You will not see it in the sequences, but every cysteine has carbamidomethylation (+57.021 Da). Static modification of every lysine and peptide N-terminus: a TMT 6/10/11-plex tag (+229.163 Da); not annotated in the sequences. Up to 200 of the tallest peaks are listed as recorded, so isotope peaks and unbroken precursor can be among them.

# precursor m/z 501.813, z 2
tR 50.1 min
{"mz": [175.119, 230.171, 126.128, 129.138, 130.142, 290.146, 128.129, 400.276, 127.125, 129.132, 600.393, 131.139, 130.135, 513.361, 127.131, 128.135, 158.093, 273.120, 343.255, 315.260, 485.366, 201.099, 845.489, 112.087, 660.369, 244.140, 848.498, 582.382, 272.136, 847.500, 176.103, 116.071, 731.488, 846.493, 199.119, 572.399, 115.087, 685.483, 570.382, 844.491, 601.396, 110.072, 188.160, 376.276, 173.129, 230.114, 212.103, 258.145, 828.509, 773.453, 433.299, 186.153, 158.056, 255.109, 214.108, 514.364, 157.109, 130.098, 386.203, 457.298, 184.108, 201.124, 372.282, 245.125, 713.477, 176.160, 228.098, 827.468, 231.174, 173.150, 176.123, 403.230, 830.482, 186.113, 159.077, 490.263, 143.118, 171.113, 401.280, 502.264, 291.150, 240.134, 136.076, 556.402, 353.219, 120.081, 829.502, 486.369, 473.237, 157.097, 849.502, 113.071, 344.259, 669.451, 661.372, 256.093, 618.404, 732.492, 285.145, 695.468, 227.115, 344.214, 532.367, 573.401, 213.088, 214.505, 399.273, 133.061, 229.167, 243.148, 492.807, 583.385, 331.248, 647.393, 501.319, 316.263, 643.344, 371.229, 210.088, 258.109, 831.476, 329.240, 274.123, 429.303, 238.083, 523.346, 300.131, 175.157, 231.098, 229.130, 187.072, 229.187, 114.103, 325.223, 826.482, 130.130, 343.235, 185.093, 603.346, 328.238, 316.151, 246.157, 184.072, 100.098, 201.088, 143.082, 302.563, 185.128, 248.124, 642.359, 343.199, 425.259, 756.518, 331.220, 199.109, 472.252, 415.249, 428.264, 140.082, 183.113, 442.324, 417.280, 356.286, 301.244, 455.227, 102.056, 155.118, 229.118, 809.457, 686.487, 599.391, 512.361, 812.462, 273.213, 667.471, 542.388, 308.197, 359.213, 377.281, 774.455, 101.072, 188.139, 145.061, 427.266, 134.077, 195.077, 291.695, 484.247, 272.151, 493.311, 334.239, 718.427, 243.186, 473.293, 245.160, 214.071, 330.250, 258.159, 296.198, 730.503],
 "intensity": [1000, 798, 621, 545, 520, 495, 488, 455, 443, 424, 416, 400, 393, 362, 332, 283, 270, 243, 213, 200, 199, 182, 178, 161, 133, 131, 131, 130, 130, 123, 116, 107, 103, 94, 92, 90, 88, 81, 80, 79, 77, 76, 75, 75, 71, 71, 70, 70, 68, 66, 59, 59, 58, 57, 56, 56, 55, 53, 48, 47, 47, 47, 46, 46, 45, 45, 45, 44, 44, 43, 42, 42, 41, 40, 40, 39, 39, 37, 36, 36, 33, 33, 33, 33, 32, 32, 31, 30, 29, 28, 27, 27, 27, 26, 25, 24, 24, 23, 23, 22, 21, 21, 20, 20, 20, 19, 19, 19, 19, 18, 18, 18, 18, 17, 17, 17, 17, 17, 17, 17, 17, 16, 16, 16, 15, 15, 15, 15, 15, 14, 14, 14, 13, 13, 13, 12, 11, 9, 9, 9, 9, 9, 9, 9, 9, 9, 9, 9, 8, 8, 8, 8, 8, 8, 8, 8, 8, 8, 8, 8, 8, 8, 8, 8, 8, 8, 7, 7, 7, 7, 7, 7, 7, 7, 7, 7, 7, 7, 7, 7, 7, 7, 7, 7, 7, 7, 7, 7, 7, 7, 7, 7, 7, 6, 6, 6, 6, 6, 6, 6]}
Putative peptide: LGISLDR
Chance of being right: 0.99
Chemical formula: C41[13C]4H80N11[15N]O13; Monoisotopic mass: 1001.6072 Da; Explained intensity: 73%; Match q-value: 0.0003; Source protein: NADH dehydrogenase [ubiquinone] iron-sulfur protein 5 (Ndufs5, Q99LY9); Residues: 10-16
Ions assigned: y1 175.119 | y2 290.146 | y3 403.230 | y4 490.263 | y5 603.346 | y6 660.369 | b1 343.255 | b2 400.276 | b3 513.361 | b4 600.393 | b5 713.477 | b6 828.509 | y1-H2O 157.109 | y1-NH3 158.093 | y2-H2O 272.136 | y2-NH3 273.120 | y3-NH3 386.203 | y4-H2O 472.252 | y4-NH3 473.237 | y6-H2O 642.359 | y6-NH3 643.344 | b4-H2O 582.382 | b5-H2O 695.468 | a1 315.260 | a2 372.282 | a3 485.366 | a4 572.399 | a5 685.483 | precursor-H2O 2+ 492.807 | int. GI-CO 143.118 | int. GI 171.113 | int. IS-CO 173.129 | int. IS-H2O 183.113 | int. IS 201.124 | int. LD 229.118 | int. GIS-H2O 240.134 | int. GIS 258.145 | int. SLD 316.151 | int. GISL 371.229 | immonium R-NH3 112.087 | intact tag 230.171 | reporter 126.128 | reporter 127.125 | reporter 127.131 | reporter 128.129 | reporter 128.135 | reporter 129.132 | reporter 129.138 | reporter 130.130 | reporter 130.135 | reporter 130.142 | reporter 131.139 | y1 M+1 176.123 | intact tag M+1 231.174 | y2-NH3 M+1 274.123 | y2 M+1 291.150 | a1 M+1 316.263 | b1 M+1 344.259 | b2 M+1 401.280 | a3 M+1 486.369 | precursor-H2O 2+ M+1 493.311 | b3 M+1 514.364 | a4 M+1 573.401 | b4-H2O M+1 583.385 | b4 M+1 601.396 | y6 M+1 661.372 | a5 M+1 686.487

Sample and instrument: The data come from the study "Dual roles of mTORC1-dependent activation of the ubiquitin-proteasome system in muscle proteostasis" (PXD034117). Sampled organism(s): Mus musculus. Digestion: trypsin. What were the spectra measured on? Q Exactive HF.